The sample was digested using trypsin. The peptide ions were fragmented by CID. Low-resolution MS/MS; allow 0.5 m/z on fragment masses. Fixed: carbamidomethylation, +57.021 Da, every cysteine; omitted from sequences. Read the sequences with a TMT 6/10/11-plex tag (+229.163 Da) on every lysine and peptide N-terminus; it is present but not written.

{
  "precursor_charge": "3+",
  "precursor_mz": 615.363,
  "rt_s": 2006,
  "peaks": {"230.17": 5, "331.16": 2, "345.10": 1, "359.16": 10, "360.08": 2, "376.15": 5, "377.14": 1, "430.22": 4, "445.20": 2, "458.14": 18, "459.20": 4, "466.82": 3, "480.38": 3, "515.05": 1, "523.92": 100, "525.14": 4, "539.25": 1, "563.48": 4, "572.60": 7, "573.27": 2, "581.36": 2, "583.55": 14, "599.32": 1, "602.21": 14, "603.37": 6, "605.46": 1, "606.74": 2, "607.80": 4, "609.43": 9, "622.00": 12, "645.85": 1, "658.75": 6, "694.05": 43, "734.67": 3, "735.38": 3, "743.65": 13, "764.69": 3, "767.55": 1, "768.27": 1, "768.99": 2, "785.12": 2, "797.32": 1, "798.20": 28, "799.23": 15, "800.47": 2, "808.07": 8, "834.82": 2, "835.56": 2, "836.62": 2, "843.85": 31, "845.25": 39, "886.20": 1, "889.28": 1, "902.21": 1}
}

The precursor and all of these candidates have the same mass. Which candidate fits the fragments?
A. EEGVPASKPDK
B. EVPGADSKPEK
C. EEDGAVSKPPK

B, sequence EVPGADSKPEK. Matched b and y fragment ions: 4 for A, 13 for B and 5 for C.

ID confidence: almost certain
Ion assignments:
m/z 376.15: y1
m/z 602.21: y3
m/z 480.38: y4 2+
m/z 523.92: y5 2+
m/z 581.36: y6 2+
m/z 694.05: y9 2+
m/z 743.65: y10 2+
m/z 458.14: b2
m/z 798.20: b6
m/z 622.00: b8 2+
m/z 607.80: y7-H2O 2+
m/z 430.22: a2
m/z 359.16: b1 or y1-NH3
m/z 609.43: precursor-H2O 3+
m/z 377.14: y1 13C
m/z 459.20: b2 13C
m/z 603.37: y3 13C
m/z 799.23: b6 13C